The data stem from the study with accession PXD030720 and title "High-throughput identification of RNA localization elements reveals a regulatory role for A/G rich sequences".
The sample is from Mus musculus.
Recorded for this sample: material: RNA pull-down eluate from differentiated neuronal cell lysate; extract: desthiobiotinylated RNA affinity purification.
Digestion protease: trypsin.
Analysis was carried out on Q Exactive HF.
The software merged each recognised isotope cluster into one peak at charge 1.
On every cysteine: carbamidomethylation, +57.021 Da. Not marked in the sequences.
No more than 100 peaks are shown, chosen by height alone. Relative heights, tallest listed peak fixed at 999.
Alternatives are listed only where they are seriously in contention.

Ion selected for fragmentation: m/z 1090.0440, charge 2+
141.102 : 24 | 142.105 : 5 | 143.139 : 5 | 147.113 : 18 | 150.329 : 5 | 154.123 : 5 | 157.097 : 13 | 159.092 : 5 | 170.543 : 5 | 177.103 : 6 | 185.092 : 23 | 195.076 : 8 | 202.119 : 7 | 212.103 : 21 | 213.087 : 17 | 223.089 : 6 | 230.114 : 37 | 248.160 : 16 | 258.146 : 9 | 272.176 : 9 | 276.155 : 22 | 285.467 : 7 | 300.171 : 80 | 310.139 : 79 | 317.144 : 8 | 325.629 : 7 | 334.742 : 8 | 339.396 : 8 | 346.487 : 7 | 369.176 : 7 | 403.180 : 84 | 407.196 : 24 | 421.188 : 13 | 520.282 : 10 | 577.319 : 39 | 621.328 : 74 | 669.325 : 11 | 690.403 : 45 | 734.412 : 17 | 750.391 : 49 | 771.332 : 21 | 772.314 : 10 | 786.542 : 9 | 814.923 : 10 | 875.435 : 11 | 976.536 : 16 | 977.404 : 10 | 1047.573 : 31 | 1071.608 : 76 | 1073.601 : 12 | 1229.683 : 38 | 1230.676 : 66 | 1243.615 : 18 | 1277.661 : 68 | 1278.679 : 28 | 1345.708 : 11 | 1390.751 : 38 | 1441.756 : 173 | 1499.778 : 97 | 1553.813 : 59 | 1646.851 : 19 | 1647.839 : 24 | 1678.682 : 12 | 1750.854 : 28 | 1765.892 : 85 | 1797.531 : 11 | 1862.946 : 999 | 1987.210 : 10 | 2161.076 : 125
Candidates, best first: {"QTSPPDYLTEAELITLMEK": "very high"}
Modified residues: none
Formula: C96H155N21O34S
Monoisotopic mass: 2178.0766 Da
Share of listed intensity explained: 58%
Bonds covered: 14 of 18
Protein: DNA topoisomerase 3-beta-1 (Top3b, Q9Z321)
Taxon: Mus musculus
Observed mass: 2178.073 Da
Order not shown by the fragments: Q1-T2, P5-D6, T9-E10, E12-L13
Fragment assignments: 1862.946 (y16); 1765.892 (y15); 310.139 (internal PPD); 621.328 (y5); 1277.661 (y11); 1553.813 (y13); 1390.751 (y12); 230.114 (b2); 1047.573 (y9); 407.196 (y3); 185.092 (internal SP); 276.155 (y2); 212.103 (b2-H2O); 771.332 (b7-H2O); 147.113 (y1); 213.087 (b2-NH3); 734.412 (y6); 976.536 (y8); 157.097 (internal SP-CO); 520.282 (y4); 772.314 (b7-NH3); 258.146 (y2-H2O); 317.144 (b3); 202.119 (a2)